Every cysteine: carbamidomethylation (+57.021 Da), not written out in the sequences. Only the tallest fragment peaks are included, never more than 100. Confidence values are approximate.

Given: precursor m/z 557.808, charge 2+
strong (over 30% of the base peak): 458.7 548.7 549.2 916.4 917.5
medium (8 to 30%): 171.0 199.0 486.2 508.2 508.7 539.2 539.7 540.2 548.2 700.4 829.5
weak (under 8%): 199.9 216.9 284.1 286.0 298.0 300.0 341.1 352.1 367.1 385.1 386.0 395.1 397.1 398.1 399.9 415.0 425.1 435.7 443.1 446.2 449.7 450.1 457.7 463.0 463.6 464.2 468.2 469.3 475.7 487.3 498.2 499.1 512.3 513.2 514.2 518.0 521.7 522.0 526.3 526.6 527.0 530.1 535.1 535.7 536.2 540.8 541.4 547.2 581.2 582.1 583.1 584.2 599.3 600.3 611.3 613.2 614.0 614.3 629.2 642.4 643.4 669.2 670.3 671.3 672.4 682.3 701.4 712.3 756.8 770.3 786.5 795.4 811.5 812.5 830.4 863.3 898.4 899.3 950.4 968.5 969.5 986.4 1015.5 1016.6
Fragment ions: 284.1 = y2, 385.1 = y3, 486.2 = y4, 599.3 = y5, 700.4 = y6, 829.5 = y7, 916.4 = y8, 458.7 = y8^2, 508.2 = y9^2, 199.0 = b2, 286.0 = b3, 629.2 = b6, 968.5 = b9, 468.2 = y4-H2O, 898.4 = y8-H2O, 397.1 = b4-H2O, 498.2 = b5-H2O, 611.3 = b6-H2O, 171.0 = a2, 548.7 = precursor-H2O^2, 386.0 = y3+i, 398.1 = b4-H2O+i, 487.3 = y4+i, 701.4 = y6+i, 830.4 = y7+i, 917.5 = y8+i, 969.5 = b9+i
Putative peptide: VVSETLTTHK
How sure: high, 99%
Other possibilities: none in contention
Calculated monoisotopic mass: 1113.6030 Da
Matched intensity: 62%
Bond coverage: 9 of 9
Order not shown by the fragments: none

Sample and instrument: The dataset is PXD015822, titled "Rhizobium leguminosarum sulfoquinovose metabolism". The sample was sourced from Rhizobium cf. leguminosarum. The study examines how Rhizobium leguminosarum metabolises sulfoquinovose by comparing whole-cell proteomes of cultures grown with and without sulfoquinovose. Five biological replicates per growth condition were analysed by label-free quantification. Experimental condition: material: whole cell lysate; treatment: sulfoquinovose. Enzymatic digestion was performed using trypsin. Tandem mass spectra were obtained on LTQ Orbitrap Elite by means of CID fragmentation. Fragment m/z values are accurate only to about 0.5.